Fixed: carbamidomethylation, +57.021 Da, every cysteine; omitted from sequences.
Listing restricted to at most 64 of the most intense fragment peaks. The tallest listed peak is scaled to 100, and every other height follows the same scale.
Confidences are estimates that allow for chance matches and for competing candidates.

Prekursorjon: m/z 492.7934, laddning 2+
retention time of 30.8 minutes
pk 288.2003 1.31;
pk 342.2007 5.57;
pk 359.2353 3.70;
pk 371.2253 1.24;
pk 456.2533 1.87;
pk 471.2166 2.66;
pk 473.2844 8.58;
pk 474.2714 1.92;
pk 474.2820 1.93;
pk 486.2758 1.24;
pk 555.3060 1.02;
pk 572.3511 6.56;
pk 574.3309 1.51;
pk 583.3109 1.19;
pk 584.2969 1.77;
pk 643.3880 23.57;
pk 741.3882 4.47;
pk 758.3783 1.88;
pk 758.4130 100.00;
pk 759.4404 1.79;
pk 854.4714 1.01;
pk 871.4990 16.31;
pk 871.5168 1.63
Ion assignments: 288.2003 = y2+; 359.2353 = y3+; 473.2844 = y4+; 572.3511 = y5+; 643.3880 = y6+; 758.4130 = y7+; 871.4990 = y8+; 342.2007 = b3+; 456.2533 = y4-NH3+; 741.3882 = y7-NH3+; 854.4714 = y8-NH3+
Match: IIDAVNALR (0.99)
Modifications: none
Molecular formula: C43H77N13O13
Error: -4.2 ppm
Explained intensity: 90%
Cleavages seen: 7 of 8
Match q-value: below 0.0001
Source protein: Competence/damage-inducible protein CinA (CCNA_02756, A0A0H3CBF9)
Location: 53-61
Species: Caulobacter vibrioides
Stretches of unproven order: L8-R9

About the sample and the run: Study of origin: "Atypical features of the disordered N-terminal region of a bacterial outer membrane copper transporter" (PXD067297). Source species: Caulobacter vibrioides NA1000. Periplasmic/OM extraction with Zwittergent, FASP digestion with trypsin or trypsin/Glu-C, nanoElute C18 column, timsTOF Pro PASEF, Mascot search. The digesting enzyme was trypsin. Data acquired on timsTOF Pro.